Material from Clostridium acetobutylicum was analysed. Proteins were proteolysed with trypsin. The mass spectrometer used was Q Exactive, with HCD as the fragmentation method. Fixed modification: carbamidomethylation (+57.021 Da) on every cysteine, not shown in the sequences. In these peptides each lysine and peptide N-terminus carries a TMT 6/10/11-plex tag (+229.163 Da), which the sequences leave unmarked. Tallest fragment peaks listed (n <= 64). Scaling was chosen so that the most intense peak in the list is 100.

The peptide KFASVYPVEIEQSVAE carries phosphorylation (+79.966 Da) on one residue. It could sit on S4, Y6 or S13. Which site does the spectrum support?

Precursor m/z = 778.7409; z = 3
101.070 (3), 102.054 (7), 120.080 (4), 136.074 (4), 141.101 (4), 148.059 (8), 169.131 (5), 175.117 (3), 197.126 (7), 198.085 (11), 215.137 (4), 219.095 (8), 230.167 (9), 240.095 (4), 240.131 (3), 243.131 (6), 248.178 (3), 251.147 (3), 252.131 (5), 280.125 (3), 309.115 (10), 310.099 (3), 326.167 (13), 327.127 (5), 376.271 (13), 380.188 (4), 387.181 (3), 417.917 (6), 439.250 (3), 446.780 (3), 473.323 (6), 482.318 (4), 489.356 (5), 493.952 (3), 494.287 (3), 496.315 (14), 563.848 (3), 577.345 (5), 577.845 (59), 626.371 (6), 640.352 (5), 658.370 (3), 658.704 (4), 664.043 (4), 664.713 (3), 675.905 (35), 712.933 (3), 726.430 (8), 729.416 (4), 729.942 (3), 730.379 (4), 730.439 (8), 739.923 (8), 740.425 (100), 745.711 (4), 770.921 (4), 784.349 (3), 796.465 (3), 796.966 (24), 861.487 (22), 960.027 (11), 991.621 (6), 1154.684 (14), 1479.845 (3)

The position is S13, as in KFASVYPVEIEQS[+79.9663]VAE. b6(2+) at 577.845, b8(2+) at 675.905 and b9(2+) at 740.425: consistent with S13, not with Y6. Take b6(2+) at 577.845, b8(2+) at 675.905 and b9(2+) at 740.425: this evidence fits S13 and not S4.

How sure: very strong, 99%
Marked peaks: 101.070 Q immonium, 102.054 E immonium, 120.080 F immonium, 136.074 Y immonium, 148.059 y1, 169.131 int(PV-CO), 197.126 int(PV), 215.137 int(EI-CO), 219.095 y2, 230.167 whole tag, 243.131 int(EI), 326.167 int(PVE), 387.181 y4-H3PO4, 439.250 int(PVEI), 446.780 b4(2+), 496.315 b5(2+), 577.845 b6(2+), 626.371 b7(2+), 675.905 b8(2+), 740.425 b9(2+), 796.966 b10(2+), 861.487 b11(2+), 960.027 b13-H3PO4(2+), 991.621 b5, 1154.684 b6, 1479.845 b9